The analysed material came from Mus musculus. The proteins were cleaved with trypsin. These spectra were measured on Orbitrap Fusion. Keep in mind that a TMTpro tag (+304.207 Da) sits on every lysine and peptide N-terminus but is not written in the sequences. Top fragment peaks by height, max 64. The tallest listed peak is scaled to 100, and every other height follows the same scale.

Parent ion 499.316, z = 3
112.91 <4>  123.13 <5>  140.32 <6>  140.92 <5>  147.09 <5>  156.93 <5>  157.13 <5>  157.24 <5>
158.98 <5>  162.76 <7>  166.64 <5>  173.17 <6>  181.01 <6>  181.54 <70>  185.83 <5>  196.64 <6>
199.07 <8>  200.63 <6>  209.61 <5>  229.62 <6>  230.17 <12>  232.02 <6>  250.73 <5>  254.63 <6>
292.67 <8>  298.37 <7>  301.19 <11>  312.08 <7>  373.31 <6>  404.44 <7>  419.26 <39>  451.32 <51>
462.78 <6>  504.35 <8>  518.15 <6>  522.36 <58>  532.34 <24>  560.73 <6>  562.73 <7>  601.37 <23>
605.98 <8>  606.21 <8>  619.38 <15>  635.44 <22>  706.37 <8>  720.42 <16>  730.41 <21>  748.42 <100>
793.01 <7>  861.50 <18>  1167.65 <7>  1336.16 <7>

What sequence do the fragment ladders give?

Converting the precursor at m/z 499.316 (3+) to neutral mass gives 1494.926 Da.

y ladder as read from the C-terminus, with water plus a proton (19.018) as the base:
y1 451.32: +432.30 = K(+304.21)
y2 522.36: +71.04 = A
y3 635.44: +113.08 = L/I
From the last y ion up to MH+: 860.49 = a gap of unknown composition

b series from the N-terminal end, starting value H+ (1.007):
b1 419.26: +418.25 = N with the terminal +304.21
b2 532.34: +113.08 = L/I
b3 619.38: +87.04 = S
b4 748.42: +129.04 = E
b5 861.50: +113.08 = L/I
End of the b ladder to MH+ - H2O: 616.42 = a gap of unknown composition

The peptide in the match is NISEIIAK, at 1494.927 Da by calculation. Caveat: nothing in these steps tells L from I.

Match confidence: 0.99
Interpreted peaks: 419.26 (b1), 451.32 (y1), 504.35 (a2), 522.36 (y2), 532.34 (b2), 601.37 (b3-H2O), 619.38 (b3), 635.44 (y3), 720.42 (a4), 730.41 (b4-H2O), 748.42 (b4), 861.50 (b5)